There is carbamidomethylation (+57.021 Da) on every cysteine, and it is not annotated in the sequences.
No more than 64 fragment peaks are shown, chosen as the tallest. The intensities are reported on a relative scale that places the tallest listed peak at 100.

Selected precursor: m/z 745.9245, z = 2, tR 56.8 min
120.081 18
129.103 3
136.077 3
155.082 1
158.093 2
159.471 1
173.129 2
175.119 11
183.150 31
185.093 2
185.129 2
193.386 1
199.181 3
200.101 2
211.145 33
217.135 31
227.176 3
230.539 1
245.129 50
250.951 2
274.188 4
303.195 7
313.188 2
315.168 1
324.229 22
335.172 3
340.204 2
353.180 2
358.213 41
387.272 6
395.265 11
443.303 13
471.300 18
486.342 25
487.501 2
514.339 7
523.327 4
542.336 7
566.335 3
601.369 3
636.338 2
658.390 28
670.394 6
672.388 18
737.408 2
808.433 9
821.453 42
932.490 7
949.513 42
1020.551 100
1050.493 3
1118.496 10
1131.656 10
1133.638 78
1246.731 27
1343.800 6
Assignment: FPIIAQYGDVLVR, 99%
Calculated mass: 1489.8293 Da; Precursor error: +3.5 ppm; From protein: Cytochrome P450 3A5 (CYP3A5, P20815); Protein positions: 146-158; Order taken from the database: none
Labelled peaks: 120.08 (imm F); 136.08 (imm Y); 158.09 (y1-NH3); 175.12 (y1); 183.15 (int. PI-CO); 185.13 (int. IA); 199.18 (int. II-CO); 211.15 (int. PI); 217.14 (a2); 227.18 (int. II); 245.13 (b2); 274.19 (y2); 313.19 (int. IAQ); 324.23 (int. PII); 340.20 (b3-H2O); 358.21 (b3); 387.27 (y3); 395.27 (int. PIIA); 443.30 (a4); 471.30 (b4); 486.34 (y4); 514.34 (a5); 523.33 (int. PIIAQ); 542.34 (b5); 601.37 (y5); 658.39 (y6); 670.39 (b6); 672.39 (y12++); 737.41 (prec-NH3++); 821.45 (y7); 932.49 (y8-NH3); 949.51 (y8); 1020.55 (y9); 1133.64 (y10)

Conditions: Biological source: Homo sapiens. Tandem mass spectra were obtained by HCD.